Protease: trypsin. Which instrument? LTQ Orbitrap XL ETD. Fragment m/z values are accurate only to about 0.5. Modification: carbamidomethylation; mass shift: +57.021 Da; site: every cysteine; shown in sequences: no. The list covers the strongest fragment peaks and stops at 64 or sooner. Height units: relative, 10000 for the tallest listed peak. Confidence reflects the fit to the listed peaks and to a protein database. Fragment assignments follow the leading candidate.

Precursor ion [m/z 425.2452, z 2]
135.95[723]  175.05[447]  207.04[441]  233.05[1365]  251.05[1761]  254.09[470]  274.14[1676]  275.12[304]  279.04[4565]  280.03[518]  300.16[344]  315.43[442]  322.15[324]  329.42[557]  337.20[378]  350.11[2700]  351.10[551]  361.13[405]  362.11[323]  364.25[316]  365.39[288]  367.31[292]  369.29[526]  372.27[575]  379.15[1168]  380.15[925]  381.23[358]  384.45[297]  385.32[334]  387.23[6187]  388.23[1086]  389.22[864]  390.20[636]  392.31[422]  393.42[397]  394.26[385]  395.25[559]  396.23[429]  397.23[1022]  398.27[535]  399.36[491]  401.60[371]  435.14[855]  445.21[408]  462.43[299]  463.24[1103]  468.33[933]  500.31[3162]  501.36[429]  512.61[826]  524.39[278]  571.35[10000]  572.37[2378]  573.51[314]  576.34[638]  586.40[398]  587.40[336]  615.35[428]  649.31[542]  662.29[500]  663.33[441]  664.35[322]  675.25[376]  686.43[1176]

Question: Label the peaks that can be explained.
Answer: 175.05 y1, 251.05 a2, 274.14 y2, 279.04 b2, 322.15 a3, 350.11 b3, 351.10 b3 isotope, 387.23 y3, 388.23 y3 isotope, 435.14 a4, 445.21 b4-H2O, 463.24 b4, 500.31 y4, 501.36 y4 isotope, 571.35 y5, 572.37 y5 isotope, 576.34 b5, 675.25 b6, 686.43 y6

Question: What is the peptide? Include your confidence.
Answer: YDALLVR (99%)

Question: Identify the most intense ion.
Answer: Assignment for m/z 571.35: y5, i.e. the last 5 residues (ALLVR), charge 1+.

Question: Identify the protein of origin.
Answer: Uncharacterized protein (TCDM_07998, V5B8V4), residues 225 to 231.

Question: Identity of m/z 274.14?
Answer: The identity of the m/z 274.14 peak is y2: the last 2 residues (VR), charge 1+.

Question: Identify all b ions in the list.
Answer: b2, b3, b4, b5 and b6.